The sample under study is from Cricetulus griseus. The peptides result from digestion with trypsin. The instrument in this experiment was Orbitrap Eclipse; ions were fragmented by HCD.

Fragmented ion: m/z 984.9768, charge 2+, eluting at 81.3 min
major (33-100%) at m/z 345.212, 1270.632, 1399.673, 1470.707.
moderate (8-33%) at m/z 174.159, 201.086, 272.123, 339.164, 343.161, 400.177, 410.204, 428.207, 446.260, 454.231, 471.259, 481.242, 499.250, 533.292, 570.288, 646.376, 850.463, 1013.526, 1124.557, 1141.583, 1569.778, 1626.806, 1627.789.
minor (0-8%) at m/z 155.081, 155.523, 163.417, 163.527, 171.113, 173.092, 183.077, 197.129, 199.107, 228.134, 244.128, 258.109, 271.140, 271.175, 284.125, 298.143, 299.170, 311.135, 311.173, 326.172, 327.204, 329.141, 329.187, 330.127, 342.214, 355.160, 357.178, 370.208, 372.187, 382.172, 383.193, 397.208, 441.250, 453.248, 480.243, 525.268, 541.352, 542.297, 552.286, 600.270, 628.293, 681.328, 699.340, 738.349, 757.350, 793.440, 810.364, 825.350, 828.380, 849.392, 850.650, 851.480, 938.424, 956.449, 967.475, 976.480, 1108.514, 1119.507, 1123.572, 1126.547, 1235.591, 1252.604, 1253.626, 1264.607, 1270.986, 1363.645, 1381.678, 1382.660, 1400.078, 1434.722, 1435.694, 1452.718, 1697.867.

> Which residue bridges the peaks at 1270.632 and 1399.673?
Gap of 129.041 observed, consistent with residue mass 129.043 for glutamate (E).

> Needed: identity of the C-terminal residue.
K = lysine.

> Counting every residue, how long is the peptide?
19 residues in total.

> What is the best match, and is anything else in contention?
1) AAEAGVAEEQYGFLSTPTK: 99%

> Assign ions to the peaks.
m/z 1470.707: y13
m/z 1399.673: y12
m/z 345.212: y3
m/z 1270.632: y11
m/z 850.463: y8
m/z 1013.526: y9
m/z 499.250: b6
m/z 272.123: b3
m/z 400.177: b5
m/z 1626.806: y15
m/z 1141.583: y10
m/z 533.292: y5
m/z 446.260: y4
m/z 646.376: y6
m/z 471.259: a6
m/z 1569.778: y14
m/z 201.086: int. AE
m/z 343.161: b4
m/z 570.288: b7
m/z 1124.557: y10-NH3
m/z 481.242: b6-H2O
m/z 793.440: y7
m/z 299.170: int. AGVA
m/z 228.134: int. AGV
m/z 372.187: a5
m/z 699.340: b8
m/z 1452.718: y13-H2O
m/z 1381.678: y12-H2O
m/z 357.178: int. EAGV
m/z 258.109: int. EQ
m/z 382.172: b5-H2O
m/z 1382.660: y12-NH3
m/z 938.424: b10-H2O
m/z 199.107: int. TP
m/z 976.480: prec-NH3++
m/z 173.092: int. AE-CO
m/z 552.286: b7-H2O
m/z 1252.604: y11-H2O
m/z 1119.507: b11
m/z 828.380: b9
m/z 183.077: int. AE-H2O
m/z 244.128: a3
m/z 327.204: y3-H2O
m/z 1123.572: y10-H2O
m/z 171.113: int. VA
m/z 681.328: b8-H2O
m/z 330.127: int. AEE
m/z 810.364: b9-H2O